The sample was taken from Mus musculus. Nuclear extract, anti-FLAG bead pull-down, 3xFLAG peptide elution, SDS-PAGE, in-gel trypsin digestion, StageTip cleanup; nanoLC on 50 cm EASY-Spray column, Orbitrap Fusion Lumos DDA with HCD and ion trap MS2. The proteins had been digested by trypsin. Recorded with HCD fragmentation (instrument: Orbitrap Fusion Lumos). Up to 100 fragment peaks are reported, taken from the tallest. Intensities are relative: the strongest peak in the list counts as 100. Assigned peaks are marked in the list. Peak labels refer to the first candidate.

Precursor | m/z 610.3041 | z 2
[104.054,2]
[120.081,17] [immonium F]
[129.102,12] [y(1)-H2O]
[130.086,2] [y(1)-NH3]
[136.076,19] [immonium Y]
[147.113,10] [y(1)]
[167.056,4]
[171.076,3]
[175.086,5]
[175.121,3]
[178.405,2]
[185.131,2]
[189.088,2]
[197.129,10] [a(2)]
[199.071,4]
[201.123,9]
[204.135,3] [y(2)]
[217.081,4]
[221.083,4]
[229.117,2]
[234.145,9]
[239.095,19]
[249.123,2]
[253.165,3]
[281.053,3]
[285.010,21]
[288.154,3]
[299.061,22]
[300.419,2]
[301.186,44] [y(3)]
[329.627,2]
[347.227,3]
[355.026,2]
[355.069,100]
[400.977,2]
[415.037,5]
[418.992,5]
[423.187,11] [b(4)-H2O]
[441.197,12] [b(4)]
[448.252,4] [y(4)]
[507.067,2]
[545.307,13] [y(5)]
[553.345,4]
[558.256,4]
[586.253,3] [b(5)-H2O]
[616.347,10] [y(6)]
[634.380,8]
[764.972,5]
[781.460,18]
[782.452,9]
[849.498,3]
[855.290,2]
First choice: (-17.03)-QLDTYAPFPGK
Confidence: secure, 99%
Modifications: cyclisation to pyroglutamate on the N-terminus
Calculated mass: 1218.5921 Da
Backbone bonds with an ion: 7 of 10
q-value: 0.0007
From protein: MKIAA0225 protein (Nup205, Q6ZQG1)
Species: Mus musculus
Observed mass: 1218.594 Da